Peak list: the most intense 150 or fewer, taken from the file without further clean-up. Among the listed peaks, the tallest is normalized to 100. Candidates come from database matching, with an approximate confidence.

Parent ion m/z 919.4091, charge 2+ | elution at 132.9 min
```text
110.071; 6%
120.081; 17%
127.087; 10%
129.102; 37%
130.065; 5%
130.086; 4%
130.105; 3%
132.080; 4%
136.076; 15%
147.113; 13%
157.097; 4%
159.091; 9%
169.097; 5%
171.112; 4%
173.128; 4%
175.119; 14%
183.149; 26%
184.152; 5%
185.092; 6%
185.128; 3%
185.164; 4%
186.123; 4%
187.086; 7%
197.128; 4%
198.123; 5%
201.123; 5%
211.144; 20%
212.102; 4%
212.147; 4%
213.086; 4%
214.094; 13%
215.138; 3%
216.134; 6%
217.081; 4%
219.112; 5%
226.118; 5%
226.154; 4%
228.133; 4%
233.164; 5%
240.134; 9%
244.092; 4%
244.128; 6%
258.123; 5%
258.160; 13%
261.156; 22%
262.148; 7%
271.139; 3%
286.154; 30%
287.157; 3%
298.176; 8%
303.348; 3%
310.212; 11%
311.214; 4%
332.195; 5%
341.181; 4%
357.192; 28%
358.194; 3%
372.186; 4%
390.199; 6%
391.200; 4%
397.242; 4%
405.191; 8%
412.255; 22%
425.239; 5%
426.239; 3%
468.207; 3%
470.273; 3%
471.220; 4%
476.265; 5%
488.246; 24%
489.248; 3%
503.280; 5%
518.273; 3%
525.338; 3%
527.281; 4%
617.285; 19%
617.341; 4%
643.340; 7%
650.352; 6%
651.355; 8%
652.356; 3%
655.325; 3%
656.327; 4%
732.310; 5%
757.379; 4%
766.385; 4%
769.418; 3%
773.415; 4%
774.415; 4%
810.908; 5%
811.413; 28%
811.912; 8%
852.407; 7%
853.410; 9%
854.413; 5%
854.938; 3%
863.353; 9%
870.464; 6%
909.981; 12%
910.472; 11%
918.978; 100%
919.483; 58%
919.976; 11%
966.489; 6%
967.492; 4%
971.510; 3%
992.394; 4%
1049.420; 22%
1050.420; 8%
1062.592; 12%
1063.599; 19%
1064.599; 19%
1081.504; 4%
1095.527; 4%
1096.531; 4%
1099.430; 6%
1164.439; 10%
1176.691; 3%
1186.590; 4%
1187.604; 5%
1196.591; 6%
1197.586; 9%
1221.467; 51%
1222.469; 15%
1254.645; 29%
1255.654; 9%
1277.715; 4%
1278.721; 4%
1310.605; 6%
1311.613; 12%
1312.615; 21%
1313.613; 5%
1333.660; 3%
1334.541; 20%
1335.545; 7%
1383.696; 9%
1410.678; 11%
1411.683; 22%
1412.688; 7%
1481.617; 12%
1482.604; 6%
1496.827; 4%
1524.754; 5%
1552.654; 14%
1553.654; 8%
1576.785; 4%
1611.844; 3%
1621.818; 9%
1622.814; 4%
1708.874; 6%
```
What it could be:
#1 VWAFLGDGEMDEPESR - confident
Modified residues: none; Monoisotopic mass: 1836.7989 Da; Error: +2.6 ppm; Explained intensity: 27%; Bond coverage: 13 of 15; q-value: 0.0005; Precursor neutral mass: 1836.804 Da; Order taken from the database: V1-W2, P13-E14
Assignments: F immonium 120.081 | W immonium 159.091 | y1 175.119 | a2 258.160 | y2 262.148 | b2 286.154 | b2 M+1 287.157 | internal AFL 332.195 | b3 357.192 | b3 M+1 358.194 | internal WAF 405.191 | y4-NH3 471.220 | y4 488.246 | y4 M+1 489.248 | internal WAFL 518.273 | y5 617.285 | b5 617.341 | y6 732.310 | y7 863.353 | y8 992.394 | y9 1049.420 | y9 M+1 1050.420 | y10 1164.439 | y11 1221.467 | y11 M+1 1222.469 | y12 1334.541 | y12 M+1 1335.545 | y13 1481.617 | y14 1552.654 | y14 M+1 1553.654

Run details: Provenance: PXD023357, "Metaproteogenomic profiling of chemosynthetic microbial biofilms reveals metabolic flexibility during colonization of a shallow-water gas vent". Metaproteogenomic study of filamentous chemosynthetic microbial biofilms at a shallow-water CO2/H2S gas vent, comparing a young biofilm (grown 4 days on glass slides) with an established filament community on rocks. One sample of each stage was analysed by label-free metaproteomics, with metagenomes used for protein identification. Enzyme: trypsin.